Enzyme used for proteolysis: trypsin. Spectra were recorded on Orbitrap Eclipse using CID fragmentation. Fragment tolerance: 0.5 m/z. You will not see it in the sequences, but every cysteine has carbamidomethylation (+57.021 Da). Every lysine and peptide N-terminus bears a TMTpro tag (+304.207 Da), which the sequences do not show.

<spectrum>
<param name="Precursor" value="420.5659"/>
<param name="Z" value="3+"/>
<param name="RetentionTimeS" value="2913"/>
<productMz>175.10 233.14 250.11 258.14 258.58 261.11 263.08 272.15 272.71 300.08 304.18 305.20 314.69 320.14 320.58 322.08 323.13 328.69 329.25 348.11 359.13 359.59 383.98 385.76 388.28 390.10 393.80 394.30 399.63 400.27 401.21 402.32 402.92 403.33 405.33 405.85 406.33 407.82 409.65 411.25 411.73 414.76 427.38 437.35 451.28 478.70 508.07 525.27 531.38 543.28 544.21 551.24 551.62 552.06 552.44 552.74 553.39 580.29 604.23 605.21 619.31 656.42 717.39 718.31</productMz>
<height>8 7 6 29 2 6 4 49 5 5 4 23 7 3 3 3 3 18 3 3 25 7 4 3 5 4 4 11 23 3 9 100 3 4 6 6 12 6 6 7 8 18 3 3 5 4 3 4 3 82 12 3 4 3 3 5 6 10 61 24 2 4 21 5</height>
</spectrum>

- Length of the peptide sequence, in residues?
  7 amino acid residues.

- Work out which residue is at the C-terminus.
  Arginine, R.

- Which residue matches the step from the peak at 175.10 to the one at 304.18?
  Spacing 129.08 -> glutamate (E), residue mass 129.04.

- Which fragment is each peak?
  y1	175.10
y2	304.18
y4	604.23
y5	717.39
y5++	359.13
b1	406.33
b2++	272.15
b3	656.42
b3++	328.69
y3-NH3	401.21
b2-H2O	525.27
b2 or b6++	543.28
p-H2O+++	414.76
y4 M+1	605.21
y5 M+1	718.31

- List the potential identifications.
  THLWNER (near certain)

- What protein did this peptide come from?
  Alpha-N-acetylglucosaminidase (KY5_2214, A0A291Q6K1), residues 418 to 424.

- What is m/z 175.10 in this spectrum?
  The peak at m/z 175.10 belongs to y1, i.e. the last residue (R), charge 1+.

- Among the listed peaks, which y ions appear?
  y1, y2, y4 and y5.

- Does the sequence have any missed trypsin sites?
  It has none.